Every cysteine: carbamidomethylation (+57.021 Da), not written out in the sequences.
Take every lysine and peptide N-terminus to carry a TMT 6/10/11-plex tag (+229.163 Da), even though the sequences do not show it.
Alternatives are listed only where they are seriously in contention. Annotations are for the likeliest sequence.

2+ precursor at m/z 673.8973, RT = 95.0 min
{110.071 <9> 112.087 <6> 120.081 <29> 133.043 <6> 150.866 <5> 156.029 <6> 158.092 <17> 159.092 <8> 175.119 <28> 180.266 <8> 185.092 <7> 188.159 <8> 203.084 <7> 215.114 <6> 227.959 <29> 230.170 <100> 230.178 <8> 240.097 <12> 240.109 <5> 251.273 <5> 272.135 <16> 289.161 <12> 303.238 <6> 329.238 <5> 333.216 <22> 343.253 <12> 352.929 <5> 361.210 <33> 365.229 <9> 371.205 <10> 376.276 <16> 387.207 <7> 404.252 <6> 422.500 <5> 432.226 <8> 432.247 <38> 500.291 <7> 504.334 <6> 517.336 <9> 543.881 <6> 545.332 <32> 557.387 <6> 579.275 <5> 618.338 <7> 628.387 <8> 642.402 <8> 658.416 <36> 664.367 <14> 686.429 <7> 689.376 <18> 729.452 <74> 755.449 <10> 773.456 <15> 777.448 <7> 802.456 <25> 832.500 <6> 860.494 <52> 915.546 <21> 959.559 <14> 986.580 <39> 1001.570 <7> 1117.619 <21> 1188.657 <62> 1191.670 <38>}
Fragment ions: 112.087 = immonium R-NH3; 158.092 = y1-NH3; 175.119 = y1; 203.084 = internal AM; 215.114 = y2-NH3; 230.170 = cleaved tag; 272.135 = y3-NH3; 289.161 = y3; 333.216 = a1; 361.210 = b1; 371.205 = y4-NH3; 387.207 = internal MVVG; 404.252 = a2; 432.247 = b2; 517.336 = a3; 545.332 = b3; 618.338 = y6; 658.416 = b4; 689.376 = y7; 729.452 = b5; 802.456 = y8; 832.500 = a6; 860.494 = b6; 915.546 = y9; 959.559 = b7; 986.580 = y10
Peptide candidates: {"MALLAMVVGGR": 0.99}
Calculated monoisotopic mass: 1345.7777 Da
Error: +1.8 ppm
Measured neutral mass: 1345.780 Da
Order taken from the database: none

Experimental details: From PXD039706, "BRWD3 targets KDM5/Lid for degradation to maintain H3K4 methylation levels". Organism(s): Drosophila melanogaster. Sample conditions: material: embryos; time: 18-24 h after egg laying; extract: anti-HA immunoprecipitation; mixed conditions: BRWD3-HA IP and Oregon-R control IP, 3 replicates each. Peptides were produced with trypsin as the protease. The measurements used Orbitrap Fusion as the mass spectrometer and HCD for fragmentation.